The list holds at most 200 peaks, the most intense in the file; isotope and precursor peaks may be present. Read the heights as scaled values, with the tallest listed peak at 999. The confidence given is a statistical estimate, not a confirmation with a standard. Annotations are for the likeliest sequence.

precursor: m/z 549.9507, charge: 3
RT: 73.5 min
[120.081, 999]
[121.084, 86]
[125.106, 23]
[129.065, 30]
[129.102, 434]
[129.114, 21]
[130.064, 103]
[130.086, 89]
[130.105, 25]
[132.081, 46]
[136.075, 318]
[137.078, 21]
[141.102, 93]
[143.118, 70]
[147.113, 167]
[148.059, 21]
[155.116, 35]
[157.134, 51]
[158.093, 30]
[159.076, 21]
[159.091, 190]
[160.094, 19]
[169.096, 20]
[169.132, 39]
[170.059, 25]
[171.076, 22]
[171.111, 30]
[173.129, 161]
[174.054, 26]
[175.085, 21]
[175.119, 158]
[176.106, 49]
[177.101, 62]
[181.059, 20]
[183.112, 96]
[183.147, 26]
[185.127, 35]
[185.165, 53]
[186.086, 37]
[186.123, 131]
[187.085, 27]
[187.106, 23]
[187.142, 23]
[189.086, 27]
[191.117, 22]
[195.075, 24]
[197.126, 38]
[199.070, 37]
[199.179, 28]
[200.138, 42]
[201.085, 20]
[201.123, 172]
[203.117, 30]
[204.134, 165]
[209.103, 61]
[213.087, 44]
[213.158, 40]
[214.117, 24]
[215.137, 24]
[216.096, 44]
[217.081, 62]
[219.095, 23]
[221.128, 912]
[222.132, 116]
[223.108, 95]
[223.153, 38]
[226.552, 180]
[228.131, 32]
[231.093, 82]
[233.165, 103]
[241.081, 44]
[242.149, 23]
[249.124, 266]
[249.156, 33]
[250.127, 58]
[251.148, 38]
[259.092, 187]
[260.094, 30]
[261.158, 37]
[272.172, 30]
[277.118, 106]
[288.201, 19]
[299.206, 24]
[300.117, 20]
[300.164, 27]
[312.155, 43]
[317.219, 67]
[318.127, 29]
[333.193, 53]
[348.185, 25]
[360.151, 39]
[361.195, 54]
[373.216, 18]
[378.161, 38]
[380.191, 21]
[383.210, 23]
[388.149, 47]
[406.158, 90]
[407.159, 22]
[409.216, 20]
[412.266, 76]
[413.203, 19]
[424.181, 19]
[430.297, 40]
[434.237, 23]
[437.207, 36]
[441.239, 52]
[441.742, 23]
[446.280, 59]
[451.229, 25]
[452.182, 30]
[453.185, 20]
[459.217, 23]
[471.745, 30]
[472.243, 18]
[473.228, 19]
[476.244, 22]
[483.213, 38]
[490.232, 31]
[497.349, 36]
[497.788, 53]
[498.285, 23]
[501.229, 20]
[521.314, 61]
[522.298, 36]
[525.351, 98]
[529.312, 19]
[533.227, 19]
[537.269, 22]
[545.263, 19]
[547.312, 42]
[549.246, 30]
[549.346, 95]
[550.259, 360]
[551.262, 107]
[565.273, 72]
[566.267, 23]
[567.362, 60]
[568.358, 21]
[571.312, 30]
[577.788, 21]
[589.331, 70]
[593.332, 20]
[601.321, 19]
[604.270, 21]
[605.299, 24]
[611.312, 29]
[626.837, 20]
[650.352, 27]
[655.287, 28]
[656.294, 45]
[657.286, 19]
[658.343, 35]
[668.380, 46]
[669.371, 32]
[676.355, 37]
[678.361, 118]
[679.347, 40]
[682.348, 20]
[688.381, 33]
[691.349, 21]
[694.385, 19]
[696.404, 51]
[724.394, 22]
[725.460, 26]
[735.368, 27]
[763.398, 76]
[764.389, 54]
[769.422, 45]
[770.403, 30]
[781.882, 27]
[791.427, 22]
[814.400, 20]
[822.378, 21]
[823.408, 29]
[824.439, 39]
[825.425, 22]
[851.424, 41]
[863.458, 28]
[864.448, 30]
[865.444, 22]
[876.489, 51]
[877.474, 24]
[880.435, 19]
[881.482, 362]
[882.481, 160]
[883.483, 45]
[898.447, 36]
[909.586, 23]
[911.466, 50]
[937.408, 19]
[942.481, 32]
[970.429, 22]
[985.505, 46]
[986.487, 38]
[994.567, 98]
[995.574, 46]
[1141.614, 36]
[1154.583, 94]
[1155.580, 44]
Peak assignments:
147.113 y(1) +K
204.134 y(2) +G
317.219 y(3) +L
430.297 y(4) +L
567.362 y(5) +H
696.404 y(6) +E
881.482 y(8) +GQ
994.567 y(9) +I
497.788 y(9) 2+
249.124 b(2) +TF
129.102 y(1)-H2O
130.086 y(1)-NH3
186.123 y(2)-H2O
187.106 y(2)-NH3
299.206 y(3)-H2O
626.837 y(11)-H2O 2+
360.151 b(3)-H2O
221.128 a(2)
380.191 int EHL
388.149 int FEE-H2O
406.158 int FEE
120.081 imm(F)
121.084 imm(F) isotope
222.132 a(2) isotope
250.127 b(2) isotope
407.159 int FEE isotope
498.285 y(9) 2+ isotope
882.481 y(8) isotope
883.483 y(8) 2nd isotope
995.574 y(9) isotope
Peptide candidates:
- TFEEFIGQEHLLGK 0.99
Modifications: none
Backbone bonds with an ion: 9 of 13
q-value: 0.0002
Measured neutral mass: 1646.830 Da
Order not fixed by the main ion series: T1-F2, E3-F5, G7-Q8

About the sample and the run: The biological source of the sample is Fervidobacterium pennivorans DSM 9078. Sample conditions: strain: DSM 9078; genome: CP003260. Proteolytic enzyme: trypsin. MS used: Orbitrap Exploris 480.